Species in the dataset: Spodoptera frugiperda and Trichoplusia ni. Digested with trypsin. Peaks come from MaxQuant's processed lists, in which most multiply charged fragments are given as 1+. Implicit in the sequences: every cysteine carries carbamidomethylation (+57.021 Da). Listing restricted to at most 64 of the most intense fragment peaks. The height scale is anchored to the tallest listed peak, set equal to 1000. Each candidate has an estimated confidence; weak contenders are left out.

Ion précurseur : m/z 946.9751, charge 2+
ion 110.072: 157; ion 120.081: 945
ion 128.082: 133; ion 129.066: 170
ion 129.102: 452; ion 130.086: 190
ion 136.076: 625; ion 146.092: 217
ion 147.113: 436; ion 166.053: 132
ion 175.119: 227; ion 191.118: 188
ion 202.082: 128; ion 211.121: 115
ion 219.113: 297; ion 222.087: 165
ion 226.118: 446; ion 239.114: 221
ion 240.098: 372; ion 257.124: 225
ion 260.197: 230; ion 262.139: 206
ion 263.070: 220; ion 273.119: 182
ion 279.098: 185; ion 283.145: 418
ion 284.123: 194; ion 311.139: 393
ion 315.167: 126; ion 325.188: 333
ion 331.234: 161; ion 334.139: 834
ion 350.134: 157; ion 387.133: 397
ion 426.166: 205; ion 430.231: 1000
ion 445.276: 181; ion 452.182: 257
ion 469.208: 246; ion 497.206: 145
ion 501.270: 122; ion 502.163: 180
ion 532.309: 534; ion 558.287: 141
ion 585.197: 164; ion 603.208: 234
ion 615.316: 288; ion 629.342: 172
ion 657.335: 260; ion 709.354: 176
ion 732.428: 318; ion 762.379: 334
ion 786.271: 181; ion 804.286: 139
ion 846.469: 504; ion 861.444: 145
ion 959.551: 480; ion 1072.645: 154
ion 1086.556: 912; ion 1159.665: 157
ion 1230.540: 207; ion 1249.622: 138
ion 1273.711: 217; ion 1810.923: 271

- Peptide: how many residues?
  17 residues long.

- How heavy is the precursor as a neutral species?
  Applying (m/z − 1.00728) × 2 yields 1891.936 Da.

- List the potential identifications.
  QQM(+15.99)DTNSLLNSLSNALK (0.99)

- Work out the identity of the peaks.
  y1-H2O: 129.10
y1-NH3: 130.09
y1: 147.11
b2-H2O: 239.11
b2-NH3: 240.10
b2: 257.12
y2: 260.20
internal SNA: 273.12
internal NSL: 315.17
y3: 331.23
b3-NH3: 387.13
y4: 445.28
b4-NH3: 502.16
y5: 532.31
b5-NH3: 603.21
y7: 732.43
b7-NH3: 804.29
y8: 846.47
y9: 959.55
y10: 1072.65
y11: 1159.67
b11-H2O: 1230.54
y12: 1273.71

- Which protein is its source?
  Zinc finger protein 600 (LOC118276546, A0A9R0F1M7, Spodoptera frugiperda), residues 187 to 203; it is shared, with other genes numbering 1.

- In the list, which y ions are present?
  y1, y2, y3, y4, y5, y7, y8, y9, y10, y11 and y12.

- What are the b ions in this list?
  b2.

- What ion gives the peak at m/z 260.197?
  m/z 260.197 represents y2, namely the last 2 residues (LK), charge 1+.